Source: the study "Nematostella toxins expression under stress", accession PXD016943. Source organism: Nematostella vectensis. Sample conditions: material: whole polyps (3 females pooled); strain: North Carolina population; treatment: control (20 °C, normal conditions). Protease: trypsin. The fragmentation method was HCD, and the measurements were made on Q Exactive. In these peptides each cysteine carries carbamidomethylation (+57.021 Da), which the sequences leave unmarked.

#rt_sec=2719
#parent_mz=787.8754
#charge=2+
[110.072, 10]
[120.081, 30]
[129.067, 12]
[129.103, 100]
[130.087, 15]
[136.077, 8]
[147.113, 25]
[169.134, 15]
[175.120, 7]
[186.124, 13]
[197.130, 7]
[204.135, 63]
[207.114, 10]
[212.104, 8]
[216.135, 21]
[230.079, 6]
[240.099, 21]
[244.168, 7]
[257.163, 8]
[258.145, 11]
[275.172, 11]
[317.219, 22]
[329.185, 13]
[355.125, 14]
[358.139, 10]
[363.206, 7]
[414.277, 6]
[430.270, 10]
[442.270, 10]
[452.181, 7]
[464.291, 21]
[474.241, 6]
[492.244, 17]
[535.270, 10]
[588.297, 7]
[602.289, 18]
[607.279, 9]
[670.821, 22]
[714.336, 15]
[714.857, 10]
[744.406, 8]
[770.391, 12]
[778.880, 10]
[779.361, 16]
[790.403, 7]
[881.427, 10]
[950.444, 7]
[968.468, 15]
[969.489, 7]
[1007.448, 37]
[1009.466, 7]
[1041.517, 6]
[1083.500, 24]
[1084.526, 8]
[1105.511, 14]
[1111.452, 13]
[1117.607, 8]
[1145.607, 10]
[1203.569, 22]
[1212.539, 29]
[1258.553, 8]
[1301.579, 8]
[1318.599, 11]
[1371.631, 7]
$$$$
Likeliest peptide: FSKEDSNSTDFIGK
Match probability: 99%
Other contenders: none close
Theoretical neutral mass: 1573.7260 Da
Precursor mass error: +6.5 ppm
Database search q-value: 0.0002
From protein: Sorting nexin-2 (NEMVEDRAFT_v1g134716, A7SW17)
Protein positions: 93-106
Order not shown by the fragments: N7-D10
Marked peaks: 147.113 = y1 +K | 204.135 = y2 +G | 317.219 = y3 +I | 464.291 = y4 +F | 881.427 = y8 | 968.468 = y9 +S | 1083.500 = y10 +D | 1212.539 = y11 +E | 670.821 = y12^2+ +K | 714.336 = y13^2+ +S | 363.206 = b3 +FSK | 492.244 = b4 +E | 607.279 = b5 +D | 1111.452 = b10 | 129.103 = y1-H2O | 130.087 = y1-NH3 | 186.124 = y2-H2O | 474.241 = b4-H2O | 207.114 = a2 | 779.361 = precursor-NH3^2+ | 216.135 = SK internal | 258.145 = KE internal | 120.081 = immonium F